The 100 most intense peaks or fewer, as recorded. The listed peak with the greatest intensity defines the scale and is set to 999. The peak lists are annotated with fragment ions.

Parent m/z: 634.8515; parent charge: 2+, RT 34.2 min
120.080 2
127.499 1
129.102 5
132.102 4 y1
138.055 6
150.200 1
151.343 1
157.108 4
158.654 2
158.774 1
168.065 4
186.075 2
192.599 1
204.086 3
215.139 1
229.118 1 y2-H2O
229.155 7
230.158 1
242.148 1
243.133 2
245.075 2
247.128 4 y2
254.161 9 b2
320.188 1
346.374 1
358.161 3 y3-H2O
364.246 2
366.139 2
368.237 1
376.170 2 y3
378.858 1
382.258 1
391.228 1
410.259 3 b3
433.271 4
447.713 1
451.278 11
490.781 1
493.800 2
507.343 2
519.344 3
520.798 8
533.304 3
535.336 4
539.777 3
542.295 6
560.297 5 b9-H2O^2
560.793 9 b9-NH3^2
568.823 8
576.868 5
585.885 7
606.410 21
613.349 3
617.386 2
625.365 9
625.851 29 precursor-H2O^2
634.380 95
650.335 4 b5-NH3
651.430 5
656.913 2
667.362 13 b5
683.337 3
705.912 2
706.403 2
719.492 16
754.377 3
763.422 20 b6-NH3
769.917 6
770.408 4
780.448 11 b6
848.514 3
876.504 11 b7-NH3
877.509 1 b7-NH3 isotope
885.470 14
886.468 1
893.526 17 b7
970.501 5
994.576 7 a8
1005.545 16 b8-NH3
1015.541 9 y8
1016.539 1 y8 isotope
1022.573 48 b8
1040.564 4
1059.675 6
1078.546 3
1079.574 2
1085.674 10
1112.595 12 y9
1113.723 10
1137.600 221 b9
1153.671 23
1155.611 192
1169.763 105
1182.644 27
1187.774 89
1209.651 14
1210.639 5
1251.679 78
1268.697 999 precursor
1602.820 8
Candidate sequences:
1. RPRQEIIEDL (confidence 0.99)
Formula: C54H93N17O18; Error: -0.0 ppm; Explained intensity: 62%; Backbone bonds with an ion: 8 of 9; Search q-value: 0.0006; From protein: Protein argonaute-1 (AGO1, Q9UL18); Observed mass: 1267.688 Da; Residues the ladder does not order: Q4-E5

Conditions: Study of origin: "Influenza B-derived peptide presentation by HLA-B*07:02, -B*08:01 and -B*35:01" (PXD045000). Sample from Homo sapiens. Recorded for this sample: strain: C1R.B*07:02; material: B-lymphoblastoid cells; genotype: transfected with HLA-B*07:02; treatment: uninfected; extract: HLA class I peptides immunopurified with W6/32 antibody; fraction: pool 8. Enzyme: none (no digestion step). The instrument was Q Exactive.